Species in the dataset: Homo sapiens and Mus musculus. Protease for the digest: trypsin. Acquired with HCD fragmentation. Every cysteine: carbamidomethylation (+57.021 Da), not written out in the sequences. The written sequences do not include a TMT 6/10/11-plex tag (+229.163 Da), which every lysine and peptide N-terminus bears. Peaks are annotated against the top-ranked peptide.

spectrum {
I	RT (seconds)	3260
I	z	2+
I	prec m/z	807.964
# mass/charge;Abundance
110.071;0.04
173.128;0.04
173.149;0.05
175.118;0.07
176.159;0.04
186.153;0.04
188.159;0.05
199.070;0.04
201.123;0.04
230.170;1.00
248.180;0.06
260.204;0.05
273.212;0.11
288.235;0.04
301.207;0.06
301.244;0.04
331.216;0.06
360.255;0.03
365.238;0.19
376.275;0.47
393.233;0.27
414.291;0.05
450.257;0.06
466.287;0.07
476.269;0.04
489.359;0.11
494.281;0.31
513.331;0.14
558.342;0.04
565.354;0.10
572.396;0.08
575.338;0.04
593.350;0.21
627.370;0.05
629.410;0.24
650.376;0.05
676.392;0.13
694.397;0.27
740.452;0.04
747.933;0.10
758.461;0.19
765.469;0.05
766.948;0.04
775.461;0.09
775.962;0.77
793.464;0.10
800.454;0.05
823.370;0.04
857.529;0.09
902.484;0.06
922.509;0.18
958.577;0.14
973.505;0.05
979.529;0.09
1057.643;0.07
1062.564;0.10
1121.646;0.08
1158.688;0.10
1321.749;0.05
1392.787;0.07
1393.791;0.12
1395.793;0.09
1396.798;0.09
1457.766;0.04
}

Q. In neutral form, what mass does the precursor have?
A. Computed: 1613.913 Da. Method: (m/z − 1.00728) × 2.

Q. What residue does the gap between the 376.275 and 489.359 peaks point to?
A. They sit 113.084 apart, and that matches leucine or isoleucine (L/I) (residue mass 113.084).

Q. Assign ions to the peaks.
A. 230.170 [intact tag], 365.238 [a1], 376.275 [y1], 393.233 [b1], 466.287 [a2], 476.269 [b2-H2O], 489.359 [y2], 494.281 [b2], 565.354 [a3], 572.396 [y3-CH4SO], 575.338 [b3-H2O], 593.350 [b3], 676.392 [b4-H2O], 694.397 [b4], 758.461 [y5-CH4SO], 765.469 [a5], 775.461 [b5-H2O], 775.962 [precursor-CH4SO++], 793.464 [b5], 857.529 [y6-CH4SO], 922.509 [b6], 958.577 [y7-CH4SO], 979.529 [b7], 1057.643 [y8-CH4SO], 1062.564 [b8-CH4SO], 1121.646 [y8], 1158.688 [y9-CH4SO]

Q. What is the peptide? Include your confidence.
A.
1. YTVTVEGM[Oxidation]IK [0.99]

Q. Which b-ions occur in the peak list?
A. b1, b2, b3, b4, b5, b6 and b7.

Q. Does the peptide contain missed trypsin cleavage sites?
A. No, none.

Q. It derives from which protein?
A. TGF-beta receptor type-1 (TGFBR1, P36897, Homo sapiens), residues 295 to 304 (shared; other genes: 1).